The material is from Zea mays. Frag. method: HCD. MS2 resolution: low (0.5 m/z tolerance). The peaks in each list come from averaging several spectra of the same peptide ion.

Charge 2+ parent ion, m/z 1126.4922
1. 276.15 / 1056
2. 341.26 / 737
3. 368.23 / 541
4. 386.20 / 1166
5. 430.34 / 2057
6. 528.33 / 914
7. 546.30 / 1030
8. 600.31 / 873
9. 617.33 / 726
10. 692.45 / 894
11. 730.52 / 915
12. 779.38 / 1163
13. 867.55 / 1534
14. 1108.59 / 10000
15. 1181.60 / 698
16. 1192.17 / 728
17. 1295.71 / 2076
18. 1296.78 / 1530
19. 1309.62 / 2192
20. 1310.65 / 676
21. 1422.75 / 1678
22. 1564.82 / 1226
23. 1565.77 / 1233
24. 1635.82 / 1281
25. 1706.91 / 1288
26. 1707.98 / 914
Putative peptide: DC(+57.02)NGVAAAALEQDASSFDAPDK
ID confidence: very likely
Modified residues: carbamidomethylation on C2; Formula: C92H142N26O38S; Share of listed intensity explained: 51%; Bond coverage: 9 of 21
Ions assigned: 276.15 [b2]; 341.26 [y3-H2O]; 430.34 [y4]; 528.33 [b5-H2O or y5-NH3]; 546.30 [b5]; 600.31 [b6-NH3]; 617.33 [b6]; 692.45 [y6]; 779.38 [y7]; 1309.62 [y12]; 1310.65 [y12 isotope]; 1422.75 [y13]; 1564.82 [y15]; 1565.77 [y15 isotope]; 1635.82 [y16]; 1706.91 [y17]; 1707.98 [y17 isotope]